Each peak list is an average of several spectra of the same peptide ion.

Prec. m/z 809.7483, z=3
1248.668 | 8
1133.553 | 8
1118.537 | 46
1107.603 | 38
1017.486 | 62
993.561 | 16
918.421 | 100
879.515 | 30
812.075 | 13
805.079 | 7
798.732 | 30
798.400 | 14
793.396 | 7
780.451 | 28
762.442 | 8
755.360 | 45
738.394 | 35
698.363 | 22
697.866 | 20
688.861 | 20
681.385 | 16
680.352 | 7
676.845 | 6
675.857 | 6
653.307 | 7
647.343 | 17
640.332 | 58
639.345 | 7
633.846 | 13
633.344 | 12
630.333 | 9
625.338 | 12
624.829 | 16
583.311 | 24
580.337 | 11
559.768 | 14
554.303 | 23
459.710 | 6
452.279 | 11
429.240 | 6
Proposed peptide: APIGIGATVVNNW[+15.9949]TVYDGPGPNAK
Confidence: high, 99%
Competing matches: none
Molecular formula: C109H167N29O34
Calculated mass: 2426.2230 Da
Intensity explained: 62%
Order not shown by the fragments: A1-I5, G6-A7, P19-G20, P21-K24
Peak annotations: y4+ = 429.240 | y6+ = 583.311 | y7+ = 640.332 | y8+ = 755.360 | y9+ = 918.421 | y9++ = 459.710 | y10+ = 1017.486 | y11+ = 1118.537 | y11++ = 559.768 | b5+ = 452.279 | b7+ = 580.337 | b8+ = 681.385 | b9+ = 780.451 | b10+ = 879.515 | b11+ = 993.561 | b12+ = 1107.603 | b9-H2O+ = 762.442

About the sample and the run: Sample organism: Zea mays. Fragment ions were generated by CID.